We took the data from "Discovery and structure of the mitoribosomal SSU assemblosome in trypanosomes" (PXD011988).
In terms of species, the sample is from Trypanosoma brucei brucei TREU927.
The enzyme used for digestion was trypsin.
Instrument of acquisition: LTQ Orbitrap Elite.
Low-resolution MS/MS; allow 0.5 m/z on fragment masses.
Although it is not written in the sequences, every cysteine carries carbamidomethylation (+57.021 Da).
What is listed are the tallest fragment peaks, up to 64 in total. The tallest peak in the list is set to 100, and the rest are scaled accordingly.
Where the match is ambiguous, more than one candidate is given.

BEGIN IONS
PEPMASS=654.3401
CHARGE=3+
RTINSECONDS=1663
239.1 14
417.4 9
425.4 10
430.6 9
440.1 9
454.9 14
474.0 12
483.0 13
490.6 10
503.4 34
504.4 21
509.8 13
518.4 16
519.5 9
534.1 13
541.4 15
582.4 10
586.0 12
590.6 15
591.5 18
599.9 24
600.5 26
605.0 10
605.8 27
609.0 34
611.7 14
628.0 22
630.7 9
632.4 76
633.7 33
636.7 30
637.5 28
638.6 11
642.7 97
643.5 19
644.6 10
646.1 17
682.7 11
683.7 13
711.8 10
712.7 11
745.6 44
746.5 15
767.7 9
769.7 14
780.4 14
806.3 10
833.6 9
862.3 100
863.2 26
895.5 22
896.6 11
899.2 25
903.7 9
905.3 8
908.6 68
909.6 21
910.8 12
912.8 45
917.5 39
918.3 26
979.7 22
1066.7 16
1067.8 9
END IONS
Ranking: {"HTGKDENLSAYIESLRK": 0.99}
Calculated mass: 1960.0014 Da
Precursor error: -1.5 ppm
Matched intensity: 46%
Bond coverage: 12 of 16
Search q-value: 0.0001
Source protein: Kinteoplast poly(A) polymerase complex 1 subunit (Tb11.01.7510, Q381K1)
Taxon: Trypanosoma brucei
Neutral mass: 1959.998 Da
Fragment assignments: 239.1 b2 | 454.9 y7 2+ | 490.6 y8 2+ | 503.4 y4 | 518.4 b10-H2O 2+ | 534.1 y9 2+ | 590.6 y10 2+ | 609.0 b11 2+ or y16 3+ | 632.4 y5 | 711.8 y12 2+ | 745.6 y6 | 746.5 y6 13C | 769.7 y13 2+ | 833.6 y14 2+ | 862.3 y15 2+ | 895.5 b8 | 896.6 b8 13C | 908.6 y7 | 909.6 y7 13C | 912.8 y16 2+ | 979.7 y8 | 1066.7 y9 | 1067.8 y9 13C